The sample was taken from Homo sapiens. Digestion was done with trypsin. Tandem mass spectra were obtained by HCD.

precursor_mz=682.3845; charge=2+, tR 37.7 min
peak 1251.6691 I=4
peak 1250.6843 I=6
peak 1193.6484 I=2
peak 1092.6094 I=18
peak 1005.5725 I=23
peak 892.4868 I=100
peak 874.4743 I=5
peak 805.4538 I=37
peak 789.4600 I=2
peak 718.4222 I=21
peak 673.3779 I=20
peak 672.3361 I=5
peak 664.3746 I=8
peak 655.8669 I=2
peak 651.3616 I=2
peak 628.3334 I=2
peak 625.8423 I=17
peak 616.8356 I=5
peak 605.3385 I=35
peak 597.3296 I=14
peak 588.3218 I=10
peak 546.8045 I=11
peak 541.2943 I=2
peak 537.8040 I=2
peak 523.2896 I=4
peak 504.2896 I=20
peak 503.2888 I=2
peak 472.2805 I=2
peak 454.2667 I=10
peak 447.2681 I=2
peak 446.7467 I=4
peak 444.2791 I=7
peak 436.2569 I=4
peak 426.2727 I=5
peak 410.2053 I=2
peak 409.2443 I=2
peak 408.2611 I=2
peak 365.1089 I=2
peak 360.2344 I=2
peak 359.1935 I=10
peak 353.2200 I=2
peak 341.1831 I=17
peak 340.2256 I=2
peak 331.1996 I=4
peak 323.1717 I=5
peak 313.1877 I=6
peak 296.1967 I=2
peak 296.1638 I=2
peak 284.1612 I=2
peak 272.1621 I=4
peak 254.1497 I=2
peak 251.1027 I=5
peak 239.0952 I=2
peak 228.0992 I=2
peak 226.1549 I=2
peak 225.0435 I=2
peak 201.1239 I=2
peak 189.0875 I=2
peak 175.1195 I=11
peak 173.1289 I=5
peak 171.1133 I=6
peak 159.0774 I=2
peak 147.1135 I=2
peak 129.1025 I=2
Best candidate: IGTSLSSLTGSGKR
Confidence: 0.99
Mods: none; Precursor mass error: +5.7 ppm; Source protein: Protein phosphatase 1E (PPM1E, Q8WY54); Position in protein: 700-713; Organism: Homo sapiens
Annotation:
159.08	int. GT
171.11	b2
173.13	int. SL-CO
175.12	y1
189.09	int. TS
201.12	int. SL
254.15	b3-H2O
272.16	b3
331.20	a4
341.18	b4-H2O
359.19	b4
360.23	y3
446.75	y9^2+
447.27	y4
454.27	b5-H2O
472.28	b5
503.29	y10^2+
504.29	y5
537.80	y11-H2O^2+
541.29	b6-H2O
546.80	y11^2+
588.32	y12-H2O^2+
597.33	y12^2+
605.34	y6
616.84	y13-H2O^2+
625.84	y13^2+
628.33	b7-H2O
673.38	p-H2O^2+
718.42	y7
805.45	y8
874.47	y9-H2O
892.49	y9
1005.57	y10
1092.61	y11
1193.65	y12
1250.68	y13